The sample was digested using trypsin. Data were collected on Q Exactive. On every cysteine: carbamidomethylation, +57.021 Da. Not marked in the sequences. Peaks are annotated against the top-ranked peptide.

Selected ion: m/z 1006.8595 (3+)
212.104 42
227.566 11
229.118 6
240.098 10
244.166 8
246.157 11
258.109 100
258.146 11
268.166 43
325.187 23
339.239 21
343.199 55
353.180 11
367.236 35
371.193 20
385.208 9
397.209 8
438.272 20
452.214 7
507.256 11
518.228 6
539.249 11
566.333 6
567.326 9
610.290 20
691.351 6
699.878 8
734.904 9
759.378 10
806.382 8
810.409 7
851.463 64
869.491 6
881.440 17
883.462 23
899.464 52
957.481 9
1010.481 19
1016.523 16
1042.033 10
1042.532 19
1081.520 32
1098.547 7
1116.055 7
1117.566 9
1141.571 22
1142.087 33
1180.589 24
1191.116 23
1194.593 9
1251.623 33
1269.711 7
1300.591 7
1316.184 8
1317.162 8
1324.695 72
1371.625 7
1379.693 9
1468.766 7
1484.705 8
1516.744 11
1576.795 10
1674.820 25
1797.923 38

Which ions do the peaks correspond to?
y4 (452.214) | y5 (539.249) | y6 (610.290) | y8 (810.409) | y9 (881.440) | y10 (1010.481) | y11 (1081.520) | y12 (1180.589) | y13 (1251.623) | y14 (1379.693) | y15 (1516.744) | y18 (1797.923) | y18++ (899.464) | y21++ (1042.033) | y23++ (1141.571) | y24++ (1191.116) | y27++ (1324.695) | b3 (258.109) | b4 (371.193) | y27-NH3++ (1316.184) | b3-H2O (240.098) | b4-H2O (353.180) | b6-H2O (507.256) | a4 (343.199) | int LD (229.118) | int GLP (268.166) | int GLPG (325.187) | int PGLV (367.236) | int LDPA (397.209) | int PGLVA (438.272) | int PGLVAQ (566.333) | y21++ M+1 (1042.532)

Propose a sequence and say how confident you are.
EAGLPGLVAQGLDPALHQAVAEASLASSSMK
How sure: near certain, 99%

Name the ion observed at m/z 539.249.
The ion observed at m/z 539.249 is y5. It represents the last 5 residues (SSSMK), charge 1+.

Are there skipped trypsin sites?
Missed cleavages: none.